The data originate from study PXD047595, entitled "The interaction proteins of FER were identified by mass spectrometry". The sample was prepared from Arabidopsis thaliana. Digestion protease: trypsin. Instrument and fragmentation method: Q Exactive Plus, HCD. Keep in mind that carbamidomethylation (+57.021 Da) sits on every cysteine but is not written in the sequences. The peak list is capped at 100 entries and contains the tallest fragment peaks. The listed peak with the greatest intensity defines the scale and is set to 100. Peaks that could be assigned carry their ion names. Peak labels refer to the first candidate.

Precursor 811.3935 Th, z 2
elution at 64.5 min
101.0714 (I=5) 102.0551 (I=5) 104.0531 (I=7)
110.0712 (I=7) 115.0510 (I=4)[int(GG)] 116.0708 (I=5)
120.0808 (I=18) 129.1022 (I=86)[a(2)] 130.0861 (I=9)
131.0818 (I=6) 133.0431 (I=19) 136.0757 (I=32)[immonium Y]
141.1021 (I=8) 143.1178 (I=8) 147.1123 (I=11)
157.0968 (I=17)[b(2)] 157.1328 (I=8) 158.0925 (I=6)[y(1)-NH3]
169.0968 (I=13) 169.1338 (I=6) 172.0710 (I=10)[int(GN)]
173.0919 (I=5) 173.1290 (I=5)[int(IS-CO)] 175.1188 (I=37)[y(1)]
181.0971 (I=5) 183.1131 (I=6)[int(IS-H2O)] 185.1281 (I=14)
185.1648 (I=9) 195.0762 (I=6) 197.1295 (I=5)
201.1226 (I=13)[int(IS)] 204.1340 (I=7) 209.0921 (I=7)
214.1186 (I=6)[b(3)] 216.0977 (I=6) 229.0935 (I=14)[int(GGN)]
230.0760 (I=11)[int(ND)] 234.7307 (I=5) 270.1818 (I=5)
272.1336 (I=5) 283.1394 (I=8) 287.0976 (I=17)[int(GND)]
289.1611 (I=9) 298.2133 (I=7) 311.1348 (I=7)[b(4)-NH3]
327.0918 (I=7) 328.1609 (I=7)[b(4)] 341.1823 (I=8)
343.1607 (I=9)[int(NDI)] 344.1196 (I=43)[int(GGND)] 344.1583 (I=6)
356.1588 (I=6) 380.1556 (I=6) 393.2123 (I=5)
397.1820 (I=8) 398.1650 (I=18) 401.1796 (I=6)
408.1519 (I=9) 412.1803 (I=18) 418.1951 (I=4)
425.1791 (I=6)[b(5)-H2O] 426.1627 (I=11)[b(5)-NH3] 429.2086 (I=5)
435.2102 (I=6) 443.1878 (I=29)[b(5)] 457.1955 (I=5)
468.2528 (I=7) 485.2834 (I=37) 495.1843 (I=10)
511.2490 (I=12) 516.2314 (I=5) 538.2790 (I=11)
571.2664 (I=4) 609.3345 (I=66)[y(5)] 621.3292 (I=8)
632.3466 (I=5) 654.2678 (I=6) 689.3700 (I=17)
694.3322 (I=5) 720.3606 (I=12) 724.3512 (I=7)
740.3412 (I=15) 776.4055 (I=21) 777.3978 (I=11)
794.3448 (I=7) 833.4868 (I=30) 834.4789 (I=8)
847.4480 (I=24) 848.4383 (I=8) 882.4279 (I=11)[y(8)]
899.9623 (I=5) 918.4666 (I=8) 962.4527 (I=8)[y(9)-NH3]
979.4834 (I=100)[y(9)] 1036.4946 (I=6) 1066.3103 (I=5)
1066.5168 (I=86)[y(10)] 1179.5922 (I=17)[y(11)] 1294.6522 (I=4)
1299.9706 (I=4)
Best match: VGGNDISPSADTGLYR (confidence 0.99)
Modifications: none | Elemental formula: C68H108N20O26 | Mass error: -1.2 ppm | Backbone bonds with an ion: 9 of 15 | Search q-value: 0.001 | Observed mass: 1620.772 Da | Peptide ends: one end was not made by the enzyme